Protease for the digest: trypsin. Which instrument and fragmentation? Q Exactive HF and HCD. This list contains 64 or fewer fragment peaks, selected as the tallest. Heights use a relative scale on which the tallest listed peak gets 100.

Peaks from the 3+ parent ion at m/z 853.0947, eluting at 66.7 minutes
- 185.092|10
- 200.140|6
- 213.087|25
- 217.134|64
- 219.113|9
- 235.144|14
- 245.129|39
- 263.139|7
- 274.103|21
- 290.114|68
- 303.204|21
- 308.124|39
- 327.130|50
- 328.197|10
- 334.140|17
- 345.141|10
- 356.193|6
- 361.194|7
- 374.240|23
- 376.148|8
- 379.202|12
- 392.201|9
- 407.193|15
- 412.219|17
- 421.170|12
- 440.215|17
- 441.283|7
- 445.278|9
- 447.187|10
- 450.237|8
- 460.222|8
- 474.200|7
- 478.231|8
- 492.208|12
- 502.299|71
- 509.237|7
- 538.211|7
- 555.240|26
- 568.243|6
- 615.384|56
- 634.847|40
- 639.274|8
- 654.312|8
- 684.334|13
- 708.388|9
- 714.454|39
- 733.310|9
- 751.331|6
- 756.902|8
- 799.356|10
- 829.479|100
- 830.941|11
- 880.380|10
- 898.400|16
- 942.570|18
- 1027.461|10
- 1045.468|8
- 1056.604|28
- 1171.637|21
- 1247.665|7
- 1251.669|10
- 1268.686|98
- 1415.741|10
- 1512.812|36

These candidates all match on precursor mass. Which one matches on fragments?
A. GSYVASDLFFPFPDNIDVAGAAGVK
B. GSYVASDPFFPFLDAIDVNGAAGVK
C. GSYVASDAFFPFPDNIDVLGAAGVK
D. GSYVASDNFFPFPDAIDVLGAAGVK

C, i.e. GSYVASDAFFPFPDNIDVLGAAGVK. The b and y ion matches total 7 for A, 7 for B, 22 for C and 11 for D.

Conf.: near certain, 99%
Peak labels: 185.092 -> int PD-CO | 213.087 -> int PD | 217.134 -> int FP-CO | 219.113 -> int AF | 235.144 -> int YV-CO | 245.129 -> int FP | 263.139 -> int YV | 274.103 -> int ASD | 290.114 -> b3-H2O | 303.204 -> y3 | 308.124 -> b3 | 327.130 -> int PDN | 334.140 -> int DAF | 345.141 -> int ASDA | 374.240 -> y4 | 392.201 -> int FFP | 407.193 -> b4 | 421.170 -> int SDAF | 440.215 -> int PDNI | 445.278 -> y5 | 450.237 -> a5 | 460.222 -> b5-H2O | 474.200 -> int FPDN | 478.231 -> b5 | 502.299 -> y6 | 555.240 -> int PDNID | 615.384 -> y7 | 634.847 -> y13++ | 654.312 -> int PDNIDV | 684.334 -> int PFPDNI | 708.388 -> y14++ | 714.454 -> y8 | 733.310 -> b8-H2O | 751.331 -> b8 | 756.902 -> y15++ | 829.479 -> y9 | 880.380 -> b9-H2O | 898.400 -> b9 | 942.570 -> y10 | 1027.461 -> b10-H2O | 1045.468 -> b10 | 1056.604 -> y11 | 1171.637 -> y12 | 1251.669 -> y13-NH3 | 1268.686 -> y13 | 1415.741 -> y14 | 1512.812 -> y15